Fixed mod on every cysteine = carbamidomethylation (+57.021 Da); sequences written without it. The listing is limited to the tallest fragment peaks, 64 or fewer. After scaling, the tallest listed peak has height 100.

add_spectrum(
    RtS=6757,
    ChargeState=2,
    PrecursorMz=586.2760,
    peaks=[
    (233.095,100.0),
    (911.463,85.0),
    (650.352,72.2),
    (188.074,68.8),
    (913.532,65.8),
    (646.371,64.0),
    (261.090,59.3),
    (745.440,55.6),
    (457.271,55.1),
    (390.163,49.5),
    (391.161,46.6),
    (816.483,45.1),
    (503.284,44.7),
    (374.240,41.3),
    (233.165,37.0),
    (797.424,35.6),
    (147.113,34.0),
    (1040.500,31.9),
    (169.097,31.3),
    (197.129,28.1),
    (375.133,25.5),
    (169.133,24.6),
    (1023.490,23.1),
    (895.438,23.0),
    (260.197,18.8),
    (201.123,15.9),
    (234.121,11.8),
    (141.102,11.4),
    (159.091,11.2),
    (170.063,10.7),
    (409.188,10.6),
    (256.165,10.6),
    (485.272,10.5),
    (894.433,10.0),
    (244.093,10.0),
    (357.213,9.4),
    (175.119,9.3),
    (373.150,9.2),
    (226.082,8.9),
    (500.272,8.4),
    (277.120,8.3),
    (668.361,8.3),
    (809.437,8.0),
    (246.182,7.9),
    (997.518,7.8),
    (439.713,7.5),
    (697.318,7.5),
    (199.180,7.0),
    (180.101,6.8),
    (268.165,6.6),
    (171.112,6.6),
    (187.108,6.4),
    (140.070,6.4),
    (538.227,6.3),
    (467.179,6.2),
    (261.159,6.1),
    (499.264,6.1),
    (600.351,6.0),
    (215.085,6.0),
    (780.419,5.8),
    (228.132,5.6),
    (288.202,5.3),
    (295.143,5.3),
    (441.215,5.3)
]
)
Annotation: 233.10 [a2]; 911.46 [y7]; 650.35 [y5]; 261.09 [b2]; 391.16 [int ENF]; 503.28 [y4]; 374.24 [y3]; 797.42 [y6]; 147.11 [y1]; 1040.50 [y8]; 375.13 [b3]; 260.20 [y2]; 409.19 [int NFF]; 485.27 [y4-H2O]; 894.43 [y7-NH3]; 244.09 [int EN]; 357.21 [y3-NH3]; 373.15 [int ENF-H2O]; 226.08 [int EN-H2O]; 277.12 [int FE]; 538.23 [int ENFF]; 295.14 [int FF]
Suggested sequence: MENFFENLK (0.99)
Modifications: none | Chemical formula: C53H78N12O16S | Theoretical neutral mass: 1170.5379 Da | Precursor error: -0.4 ppm | Share of listed intensity explained: 46% | Bonds covered: 8 of 8 | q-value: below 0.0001 | Protein: Agmatinase (B9G79_02290, A0A1Z3N4S1) | Organism: Bdellovibrio bacteriovorus | Neutral mass: 1170.537 Da | Order not fixed by the main ion series: none

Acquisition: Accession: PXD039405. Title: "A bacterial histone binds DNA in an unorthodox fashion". Recorded for this sample: organism: Bdellovibrio bacteriovorus; material: cells; extract: whole cell extract; method: Q Exactive, HCD, 120 min gradient. Proteins were cut into peptides with trypsin. Fragmentation by HCD.